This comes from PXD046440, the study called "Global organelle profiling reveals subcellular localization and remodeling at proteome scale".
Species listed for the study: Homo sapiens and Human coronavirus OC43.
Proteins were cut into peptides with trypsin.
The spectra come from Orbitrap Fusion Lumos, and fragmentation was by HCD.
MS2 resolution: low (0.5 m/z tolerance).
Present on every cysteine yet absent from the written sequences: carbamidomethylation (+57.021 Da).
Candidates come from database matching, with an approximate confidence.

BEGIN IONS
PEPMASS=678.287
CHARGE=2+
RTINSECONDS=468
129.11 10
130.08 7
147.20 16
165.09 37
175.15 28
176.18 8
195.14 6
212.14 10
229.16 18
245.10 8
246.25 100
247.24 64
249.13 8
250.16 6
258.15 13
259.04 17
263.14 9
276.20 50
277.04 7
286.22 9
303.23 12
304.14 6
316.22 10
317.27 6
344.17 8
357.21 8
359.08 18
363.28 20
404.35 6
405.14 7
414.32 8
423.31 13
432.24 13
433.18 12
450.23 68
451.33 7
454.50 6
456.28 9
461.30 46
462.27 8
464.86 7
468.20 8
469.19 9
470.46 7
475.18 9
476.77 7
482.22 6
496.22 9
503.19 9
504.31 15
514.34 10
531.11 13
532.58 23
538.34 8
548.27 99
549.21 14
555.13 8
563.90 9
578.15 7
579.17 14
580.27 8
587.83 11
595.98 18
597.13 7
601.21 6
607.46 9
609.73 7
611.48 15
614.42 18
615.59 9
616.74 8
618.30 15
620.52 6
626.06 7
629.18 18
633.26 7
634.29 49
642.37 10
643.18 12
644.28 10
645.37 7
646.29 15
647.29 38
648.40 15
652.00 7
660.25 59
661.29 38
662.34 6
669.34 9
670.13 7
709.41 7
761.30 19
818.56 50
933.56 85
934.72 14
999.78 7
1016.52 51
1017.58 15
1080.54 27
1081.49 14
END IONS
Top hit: M(+15.99)QM(+15.99)DGNVSGTQR (confidence 0.99)
Mods: oxidation on M1 and oxidation on M3 | Chemical formula: C50H86N18O22S2 | Theoretical neutral mass: 1354.5605 Da | Share of listed intensity explained: 35% | Bond coverage: 10 of 11 | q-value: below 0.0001 | Observed mass: 1354.559 Da | Order not fixed by the main ion series: M1-Q2
Interpreted peaks:
y1	175.15
y2	303.23
y3	404.35
y4	461.30
y5	548.27
y6	647.29
y7	761.30
y8	818.56
y9	933.56
y10	1080.54
b2	276.20
b3	423.31
b4	538.34
b6	709.41
y2-NH3	286.22
b2-H2O	258.15
b2-NH3	259.04
b3-H2O	405.14
b5-NH3	578.15
precursor-H2O++	669.34
y4 M+1	462.27
y5 M+1	549.21
y6 M+1	648.40
y9 M+1	934.72
y10 M+1	1081.49